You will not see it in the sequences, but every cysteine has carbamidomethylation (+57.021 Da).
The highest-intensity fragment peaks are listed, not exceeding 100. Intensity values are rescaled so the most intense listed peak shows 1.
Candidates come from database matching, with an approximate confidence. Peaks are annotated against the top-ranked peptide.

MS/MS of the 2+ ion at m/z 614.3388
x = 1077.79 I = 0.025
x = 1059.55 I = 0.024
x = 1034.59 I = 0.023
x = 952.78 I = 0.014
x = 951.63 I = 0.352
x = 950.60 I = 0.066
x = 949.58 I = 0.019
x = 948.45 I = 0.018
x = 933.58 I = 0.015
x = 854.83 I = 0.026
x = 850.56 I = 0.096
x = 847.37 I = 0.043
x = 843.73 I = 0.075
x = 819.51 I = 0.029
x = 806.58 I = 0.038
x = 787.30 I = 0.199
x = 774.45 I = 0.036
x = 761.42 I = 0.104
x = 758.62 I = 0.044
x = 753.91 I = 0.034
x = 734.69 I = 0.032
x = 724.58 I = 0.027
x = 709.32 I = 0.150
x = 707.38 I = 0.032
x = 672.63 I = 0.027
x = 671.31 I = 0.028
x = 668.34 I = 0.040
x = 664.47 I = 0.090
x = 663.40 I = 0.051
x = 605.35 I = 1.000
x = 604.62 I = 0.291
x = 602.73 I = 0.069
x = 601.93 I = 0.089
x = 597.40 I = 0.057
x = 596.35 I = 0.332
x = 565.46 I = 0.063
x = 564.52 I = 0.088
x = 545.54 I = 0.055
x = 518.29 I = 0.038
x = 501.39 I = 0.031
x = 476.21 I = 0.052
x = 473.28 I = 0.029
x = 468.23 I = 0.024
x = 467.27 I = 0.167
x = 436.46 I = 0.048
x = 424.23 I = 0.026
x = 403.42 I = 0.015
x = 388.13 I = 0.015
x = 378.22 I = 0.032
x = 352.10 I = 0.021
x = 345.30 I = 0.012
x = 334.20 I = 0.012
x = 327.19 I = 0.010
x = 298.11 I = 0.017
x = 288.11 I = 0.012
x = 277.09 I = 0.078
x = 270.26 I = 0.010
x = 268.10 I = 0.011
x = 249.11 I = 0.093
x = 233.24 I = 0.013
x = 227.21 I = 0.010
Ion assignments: a(2) (249.11), b(3) (378.22), y(3) (436.46), y(7)-H2O(2+) (467.27), b(4) (564.52), precursor-H2O(2+) (605.35), b(5) (663.40), y(5) (664.47), b(6)-H2O (774.45), y(6) (850.56), y(7)-H2O (933.58), a(7) (950.60), y(7) (951.63), y(7) M+1 (952.78), b(8)-H2O (1059.55)
Possible sequences:
1. LYTWVEWVK(+4), probability 99%
Modified residues: a SILAC label on K9
Molecular formula: C62H82[2H]4N12O14
Precursor mass error: -0.6 ppm
Matched intensity: 48%
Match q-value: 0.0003
Measured neutral mass: 1226.663 Da
Order taken from the database: L1-Y2, W7-K9

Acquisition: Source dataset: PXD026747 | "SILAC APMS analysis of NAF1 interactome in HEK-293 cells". Origin (species): Homo sapiens. Digestion enzyme: trypsin. Instrument: LTQ Orbitrap Elite. Fragment masses are of low resolution, good to about 0.5 m/z.